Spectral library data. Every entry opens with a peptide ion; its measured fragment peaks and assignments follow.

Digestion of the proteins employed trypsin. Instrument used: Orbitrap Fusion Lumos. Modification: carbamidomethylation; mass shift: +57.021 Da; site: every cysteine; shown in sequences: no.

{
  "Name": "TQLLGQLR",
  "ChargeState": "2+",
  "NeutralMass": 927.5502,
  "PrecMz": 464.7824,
  "MZ": [101.071,102.054,104.052,110.071,119.081,120.081,129.102,130.068,134.044,136.076,136.086,147.112,158.063,158.092,159.112,169.097,173.091,175.090,175.117,186.087,187.108,195.076,197.128,201.087,202.118,203.085,204.133,209.139,212.102,226.154,227.065,230.113,244.165,245.076,263.086,265.119,271.176,293.113,299.172,316.114,325.186,332.128,334.122,343.197,353.179,364.231,381.219,405.252,409.221,410.223,416.260,441.721,450.726,452.247,456.265,473.281,508.286,586.366,648.312,682.424,696.405,699.449,810.484,827.499],
  "I": [3.3,5.0,6.7,17.7,30.4,4.2,5.4,5.3,6.4,10.7,2.5,4.7,2.5,2.8,37.2,2.9,8.1,34.8,13.7,3.6,4.9,11.5,3.1,25.4,3.8,40.6,3.3,2.7,6.2,3.1,6.3,51.6,14.7,84.9,14.0,3.6,3.4,3.9,4.4,3.5,2.8,11.5,8.2,10.3,2.9,4.2,3.0,4.8,4.5,6.3,2.5,3.0,4.8,6.1,2.4,41.6,10.2,62.0,4.1,3.8,6.1,100.0,8.3,2.6],
  "assignment": ["Imm-Q","","","","","","","","","","","","","y1-17","","","","","y1","","","","","","a2","","","","b2-18","","","b2","","","","","y2-17","","internal LGQ","","b3-18","","","b3","","","","","","","y3","","","","prec-17^2","y4","","y5","","y6-17","","y6","y7-17","y7"]
}
Estimated confidence: firm

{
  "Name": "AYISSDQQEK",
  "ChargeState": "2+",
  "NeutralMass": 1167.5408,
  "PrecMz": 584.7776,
  "MZ": [101.071,102.055,110.071,120.080,129.102,136.075,147.112,175.119,201.122,207.112,235.107,240.096,241.081,249.159,254.161,303.212,325.196,341.190,348.191,382.189,387.188,404.213,450.282,515.245,521.318,532.272,546.209,569.267,632.351,647.300,649.377,652.304,662.296,670.314,716.304,725.366,734.330,753.341,753.353,760.410,761.393,769.378,778.419,781.346,803.355,804.338,817.351,821.362,845.343,882.394,889.446,907.460,907.468,910.385,910.394,916.427,934.445,974.383,1036.503,1039.432,1103.429,1195.537,1295.597,1387.586],
  "I": [4.9,18.8,7.2,6.5,14.5,33.6,5.7,16.4,5.3,71.9,39.5,3.8,5.9,6.3,5.1,5.7,4.9,6.6,4.3,3.6,4.9,4.7,13.7,7.4,28.3,8.1,4.0,38.8,13.6,6.0,27.1,15.9,4.0,17.1,26.5,5.0,27.0,4.0,4.6,9.2,6.2,6.9,28.9,16.7,4.3,3.6,4.0,100.0,22.0,6.5,6.2,14.1,8.9,7.4,11.5,4.9,47.1,9.9,5.4,4.1,4.5,4.9,3.9,7.8],
  "assignment": ["Imm-Q","Imm-E","","","y1-18","Imm-Y","y1","","internal IS","a2","b2","","","","","","","","b3","","y3-17","y3","","y4-17","","y4","","","","y5","","","","","","","y6","","","","","","","","y7-18","y7-17","","y7","","","","","","","","y8-18","y8","","","","","","",""]
}
Estimated confidence: firm

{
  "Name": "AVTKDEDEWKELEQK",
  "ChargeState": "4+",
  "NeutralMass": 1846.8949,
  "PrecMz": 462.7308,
  "MZ": [102.055,110.070,120.081,129.102,130.086,143.118,147.113,159.091,171.113,173.127,180.101,187.144,212.138,213.122,215.139,217.081,230.149,240.133,243.133,245.076,257.160,258.143,275.171,298.154,345.175,360.103,386.200,404.215,489.146,500.277,517.298,520.574,520.916,526.251,526.589,554.261,587.280,589.246,628.329,629.319,646.338,663.346,675.225,715.823,716.318,718.285,774.431,774.438,780.370,904.369,914.363,932.365,960.509,1045.438,1071.550,1089.558,1174.485,1204.581,1315.624,1333.626,1403.627,1448.650,1576.743,1677.791],
  "I": [5.2,3.7,5.9,100.0,9.1,71.6,13.3,18.2,13.0,3.6,4.5,4.7,4.9,3.6,4.3,6.1,10.5,6.3,5.2,9.2,8.4,19.9,14.3,4.7,4.1,7.4,8.2,4.9,7.8,6.1,11.3,5.7,5.1,3.8,5.5,6.4,4.9,7.1,5.0,3.5,32.5,3.6,3.5,4.1,6.8,5.2,4.6,18.7,3.4,6.9,3.5,4.4,21.2,4.1,7.2,4.7,4.9,10.9,5.7,7.7,4.5,66.5,18.6,31.4],
  "assignment": ["Imm-E","","","y1-18","y1-17","a2","y1","Imm-W","b2","","","","internal TK-18","","internal EL-28","internal DE-28","internal TK","","internal EL","internal DE","y2-18","b5^2","y2","","internal TKD","internal DED","y3-18","y3","internal DEDE","y4-17","y4","","","y12^3","y12^3 isotope","","","","y5-18","y5-17","y5","","","y11-18^2","y11-17^2","","","y6","y12-17^2","","","","y7","","y8-18","y8","","y9","y10-18","y10","","y11","y12","y13"]
}
Estimated confidence: firm

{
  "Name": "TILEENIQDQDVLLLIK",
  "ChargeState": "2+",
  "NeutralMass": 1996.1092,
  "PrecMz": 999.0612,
  "MZ": [101.071,129.102,130.086,147.112,187.144,199.180,200.140,213.087,215.139,226.082,227.175,241.082,243.134,244.093,259.092,260.197,310.212,328.182,328.223,340.259,355.123,357.176,359.117,372.179,373.134,373.281,440.214,441.269,457.267,458.183,469.177,470.151,486.220,486.362,487.170,554.271,569.224,571.271,582.259,586.239,599.298,599.443,600.264,637.302,655.323,682.309,684.352,695.419,698.514,699.336,795.384,797.427,812.423,813.411,908.466,925.485,941.613,1039.555,1056.638,1167.668,1184.694,1298.773,1411.823,1412.795],
  "I": [4.9,6.1,6.0,17.8,100.0,11.7,5.0,4.6,85.7,5.0,16.3,6.8,34.9,14.6,6.8,24.5,5.8,8.2,17.7,6.1,15.6,9.6,7.4,13.1,9.7,26.0,7.5,6.9,11.6,7.3,5.9,10.9,14.0,27.0,8.4,5.0,12.6,8.4,6.0,7.4,7.5,22.0,6.2,4.6,5.4,19.0,15.1,5.8,13.6,16.3,12.6,4.8,7.5,10.3,4.6,5.3,8.0,4.7,23.9,15.8,34.0,6.3,7.2,5.4],
  "assignment": ["Imm-Q","y1-18","y1-17","y1","a2","internal IL-28","","","b2","internal EN-18","internal IL","internal EE-18","internal LE","internal EN","internal EE","y2","b3-18","","b3","internal LLL","internal EEN-18","internal ENI","internal DQD","internal LEE","internal EEN","y3","","internal DVLL","b4","","","","internal LEEN","y4","","","","","","","","y5","","","","","","","y6","","","","","","","","y8","","y9","y10-17","y10","","y12",""]
}
Estimated confidence: firm

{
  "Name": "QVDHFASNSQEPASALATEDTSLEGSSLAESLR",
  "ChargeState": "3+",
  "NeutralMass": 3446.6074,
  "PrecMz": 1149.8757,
  "MZ": [141.102,169.097,175.118,178.214,238.118,256.128,260.139,288.134,309.155,310.176,327.167,328.112,375.234,417.177,440.250,463.194,504.272,552.301,575.315,582.275,610.265,613.761,627.287,667.328,681.298,688.404,698.323,750.319,768.336,775.423,776.441,785.352,862.463,867.437,881.395,882.380,900.404,919.483,951.403,968.429,969.416,986.428,1048.522,1066.534,1079.465,1096.482,1097.466,1098.503,1114.493,1161.613,1195.579,1225.527,1226.505,1243.530,1245.527,1248.638,1250.631,1349.685,1464.729,1465.719,1593.745,1595.771,1694.811,1765.825],
  "I": [7.1,11.4,20.1,7.3,21.5,10.9,15.1,26.9,11.5,15.2,15.4,5.7,28.5,26.9,6.0,6.1,13.4,6.6,24.7,9.8,7.7,5.6,9.3,13.9,9.9,11.8,18.4,5.5,9.9,15.4,5.5,10.4,20.0,14.7,5.9,14.4,6.2,100.0,8.4,5.8,11.3,7.0,74.4,12.5,6.0,8.8,7.9,5.6,14.6,35.7,10.0,8.2,50.6,53.1,7.2,32.5,7.3,42.1,14.0,22.0,15.9,6.7,17.3,16.6],
  "assignment": ["internal PA-28","internal PA","y1","","internal PAS-18","internal PAS","","","","","internal PASA","","y3","","internal PASAL","b4-17","y4","","y5","","b5-17","b11-17^2","b5","","b6-17","y6","b6","","b7-17","y7","","b7","y8","","b8-18","b8-17","","y9","","b9-18","b9-17","b9","y10","","","b10-18","b10-17","","b10","y11","","b11-18","b11-17","b11","","y12","","y13","y14","","y15","","y16","y17"]
}
Estimated confidence: firm

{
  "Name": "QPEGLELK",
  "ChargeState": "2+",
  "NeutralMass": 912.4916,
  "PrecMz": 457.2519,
  "MZ": [102.055,110.071,120.081,129.102,130.086,132.081,147.113,177.102,181.097,186.123,187.071,208.108,209.092,217.170,237.134,241.154,245.164,252.109,260.196,273.160,284.171,290.186,314.181,318.181,338.134,343.197,350.218,351.177,360.223,371.228,379.172,389.239,395.156,411.185,417.247,422.249,450.245,464.261,479.269,480.251,497.282,507.254,508.242,554.310,559.343,563.328,596.350,608.316,631.366,636.297,646.352,668.350,670.377,688.388,709.434,721.398,721.439,744.452,749.383,767.408,785.442,868.502,895.486,913.524],
  "I": [5.5,4.6,6.0,14.3,11.3,11.7,21.9,100.0,10.3,2.3,3.5,4.4,15.7,3.2,9.3,4.2,11.3,9.4,17.3,4.3,2.6,78.2,2.6,14.1,5.6,4.3,4.0,23.0,21.8,8.1,3.2,6.7,6.5,2.7,2.3,4.4,14.4,6.2,3.3,4.9,34.9,3.5,2.4,3.5,13.4,7.4,78.9,3.6,10.4,24.7,4.3,10.4,12.0,11.5,33.6,5.5,5.1,3.1,5.9,3.6,2.6,21.4,42.3,10.9],
  "assignment": ["Imm-E","","","y1-18","y1-17","","y1","","","","","b2-18","b2-17","","","","","","y2","","","","","","b3-17","","","","","y3-18","","y3","b4-17","","","","","","","","","b5-18","b5-17","","y5","","","","","b6-18","","","y6-18","y6","","","","","b7-18","","y7","","",""]
}
Estimated confidence: firm